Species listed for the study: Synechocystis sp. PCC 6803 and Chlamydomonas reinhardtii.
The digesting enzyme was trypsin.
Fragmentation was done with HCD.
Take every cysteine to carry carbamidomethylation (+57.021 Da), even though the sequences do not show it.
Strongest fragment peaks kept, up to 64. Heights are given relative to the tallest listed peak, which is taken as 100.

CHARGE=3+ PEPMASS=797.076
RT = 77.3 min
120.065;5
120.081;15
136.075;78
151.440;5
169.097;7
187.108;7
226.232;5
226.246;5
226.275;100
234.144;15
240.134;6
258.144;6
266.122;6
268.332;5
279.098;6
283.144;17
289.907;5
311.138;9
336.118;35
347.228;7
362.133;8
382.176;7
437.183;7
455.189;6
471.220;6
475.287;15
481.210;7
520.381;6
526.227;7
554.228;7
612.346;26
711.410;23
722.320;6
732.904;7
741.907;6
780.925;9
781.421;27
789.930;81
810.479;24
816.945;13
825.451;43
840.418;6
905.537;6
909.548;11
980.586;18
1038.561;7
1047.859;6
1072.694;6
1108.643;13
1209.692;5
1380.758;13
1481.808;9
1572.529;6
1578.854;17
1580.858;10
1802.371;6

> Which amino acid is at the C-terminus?
The residue is lysine (K).

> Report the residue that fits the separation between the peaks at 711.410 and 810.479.
The separation is 99.069, consistent with valine (V) at residue mass 99.068.

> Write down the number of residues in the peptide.
Its length is 23 residues.

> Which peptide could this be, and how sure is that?
- GDYFASVAPTGNTQAVVVHQLSK | very high, 99%

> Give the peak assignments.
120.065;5 unknown
120.081;15 F immonium
136.075;78 Y immonium
151.440;5 unknown
169.097;7 int. AP
187.108;7 int. SV
226.232;5 unknown
226.246;5 unknown
226.275;100 unknown
234.144;15 y_2
240.134;6 int. ASV-H2O
258.144;6 int. ASV
266.122;6 int. HQ
268.332;5 unknown
279.098;6 int. DY
283.144;17 int. YF-CO
289.907;5 unknown
311.138;9 int. YF
336.118;35 b_3
347.228;7 y_3
362.133;8 unknown
382.176;7 int. YFA
437.183;7 unknown
455.189;6 unknown
471.220;6 int. PTGNT
475.287;15 y_4
481.210;7 unknown
520.381;6 unknown
526.227;7 a_5
554.228;7 b_5
612.346;26 y_5
711.410;23 y_6
722.320;6 b_7-H2O
732.904;7 unknown
741.907;6 unknown
780.925;9 y_15-H2O^2+
781.421;27 y_15-NH3^2+
789.930;81 y_15^2+
810.479;24 y_7
816.945;13 y_16-NH3^2+
825.451;43 y_16^2+
840.418;6 unknown
905.537;6 unknown
909.548;11 y_8
980.586;18 y_9
1038.561;7 unknown
1047.859;6 unknown
1072.694;6 unknown
1108.643;13 y_10
1209.692;5 y_11
1380.758;13 y_13
1481.808;9 y_14
1572.529;6 unknown
1578.854;17 y_15
1580.858;10 unknown
1802.371;6 unknown

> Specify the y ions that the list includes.
y2, y3, y4, y5, y6, y7, y8, y9, y10, y11, y13, y14, y15 and y16.

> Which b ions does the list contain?
b3 and b5.

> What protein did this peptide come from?
Ribosome biogenesis protein BOP1 homolog (CHLREDRAFT_111274, A8ID74, Chlamydomonas reinhardtii), residues 595 to 617; it is shared, with other genes numbering 1.